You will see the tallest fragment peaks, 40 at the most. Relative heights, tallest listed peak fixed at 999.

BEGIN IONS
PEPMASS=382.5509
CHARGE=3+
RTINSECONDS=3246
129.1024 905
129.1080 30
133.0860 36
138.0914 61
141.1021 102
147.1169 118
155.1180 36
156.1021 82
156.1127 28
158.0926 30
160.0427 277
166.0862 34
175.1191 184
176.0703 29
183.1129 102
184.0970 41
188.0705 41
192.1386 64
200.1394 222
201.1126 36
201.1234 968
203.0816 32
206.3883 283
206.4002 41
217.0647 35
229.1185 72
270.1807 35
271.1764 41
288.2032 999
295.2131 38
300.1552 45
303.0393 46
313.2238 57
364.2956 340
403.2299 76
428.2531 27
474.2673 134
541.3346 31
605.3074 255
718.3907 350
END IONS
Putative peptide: DLAKIMADIR (0.99)
Mods: none
Molecular formula: C49H88N14O15S
Mass error: +3.0 ppm
Explained intensity: 55%
From protein: Keratin, type I cytoskeletal 18 (KRT18, P05783)
Species: Homo sapiens
Annotation: 288.2032 y2; 201.1234 a2; 718.3907 y6; 605.3074 y5; 200.1394 int(AK); 175.1191 y1; 474.2673 y4; 403.2299 y3; 229.1185 b2; 313.2238 int(LAK); 300.1552 b3; 271.1764 y2-NH3; 541.3346 b5; 158.0926 y1-NH3; 428.2531 b4

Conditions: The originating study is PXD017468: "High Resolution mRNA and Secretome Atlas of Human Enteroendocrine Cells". Sample origin: Homo sapiens. Sample details: material: organoid conditioned medium; treatment: forskolin; dose: 10 µM; time: 24 h secretion after 5 days differentiation; extract: 10 kDa filtrate, endogenous peptides. The proteins were cleaved with trypsin. The spectra come from Q Exactive HF, and fragmentation was by HCD.